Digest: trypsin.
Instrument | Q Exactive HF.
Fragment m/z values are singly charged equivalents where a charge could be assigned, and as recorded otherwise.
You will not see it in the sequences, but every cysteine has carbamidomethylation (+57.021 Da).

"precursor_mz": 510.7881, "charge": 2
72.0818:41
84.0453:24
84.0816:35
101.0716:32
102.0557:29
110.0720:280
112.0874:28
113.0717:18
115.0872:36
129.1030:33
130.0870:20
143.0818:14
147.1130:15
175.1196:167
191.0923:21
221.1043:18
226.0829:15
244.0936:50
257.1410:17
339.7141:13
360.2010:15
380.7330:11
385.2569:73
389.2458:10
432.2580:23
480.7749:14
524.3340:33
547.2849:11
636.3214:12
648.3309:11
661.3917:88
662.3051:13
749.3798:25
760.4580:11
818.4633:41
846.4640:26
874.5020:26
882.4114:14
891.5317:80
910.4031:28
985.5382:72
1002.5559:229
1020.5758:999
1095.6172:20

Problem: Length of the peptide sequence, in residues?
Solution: 8 residues.

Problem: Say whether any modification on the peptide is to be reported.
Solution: No modifications to list.

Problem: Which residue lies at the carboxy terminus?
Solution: Arginine, written R.

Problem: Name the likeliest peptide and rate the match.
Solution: ENVHRPIR [0.99]

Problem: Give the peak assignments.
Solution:
72.0818,V immonium
84.0453,E-H2O immonium
102.0557,a1+
110.0720,H immonium
112.0874,R-NH3 immonium
175.1196,y1+
226.0829,b2-H2O+
244.0936,b2+
339.7141,y5++
380.7330,y6-NH3++
385.2569,y3+
389.2458,y6++
524.3340,y4-NH3+
636.3214,b5+
661.3917,y5-NH3+
760.4580,y6-NH3+
818.4633,a7+
846.4640,b7+
874.5020,y7-NH3+
891.5317,y7+
1020.5758,prec+